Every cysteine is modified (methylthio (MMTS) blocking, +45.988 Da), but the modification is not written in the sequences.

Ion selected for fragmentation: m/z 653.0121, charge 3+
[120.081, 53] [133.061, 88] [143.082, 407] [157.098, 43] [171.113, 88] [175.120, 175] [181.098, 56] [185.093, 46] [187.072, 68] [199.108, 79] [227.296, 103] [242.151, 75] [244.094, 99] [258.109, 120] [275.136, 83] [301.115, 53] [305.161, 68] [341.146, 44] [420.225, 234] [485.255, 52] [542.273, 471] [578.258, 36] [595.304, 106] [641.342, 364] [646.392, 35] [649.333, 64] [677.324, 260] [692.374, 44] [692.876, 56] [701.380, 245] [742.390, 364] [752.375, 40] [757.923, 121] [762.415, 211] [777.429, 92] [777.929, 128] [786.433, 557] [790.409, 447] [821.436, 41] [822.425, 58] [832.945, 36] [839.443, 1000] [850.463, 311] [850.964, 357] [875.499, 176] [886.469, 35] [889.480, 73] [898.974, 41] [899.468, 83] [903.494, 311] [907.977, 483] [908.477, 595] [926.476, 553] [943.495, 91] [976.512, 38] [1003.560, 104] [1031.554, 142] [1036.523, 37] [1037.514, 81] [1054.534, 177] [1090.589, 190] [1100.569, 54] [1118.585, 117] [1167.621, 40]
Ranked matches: no confident match
Observed mass: 1956.014 Da

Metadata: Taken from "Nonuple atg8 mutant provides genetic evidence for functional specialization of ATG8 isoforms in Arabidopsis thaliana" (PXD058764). Source organism: Arabidopsis thaliana. The study tests whether the nine ATG8 isoforms of Arabidopsis thaliana have specialised functions, using a nonuple atg8 mutant complemented with single isoforms. Proximity labelling proteomics (TurboID fused to ATG8A or ATG8H, with TurboID alone as control) in seedlings under nitrogen starvation or control medium identifies isoform-specific interactors. The digesting enzyme was trypsin. Recorded with HCD fragmentation (instrument: Orbitrap Exploris 480).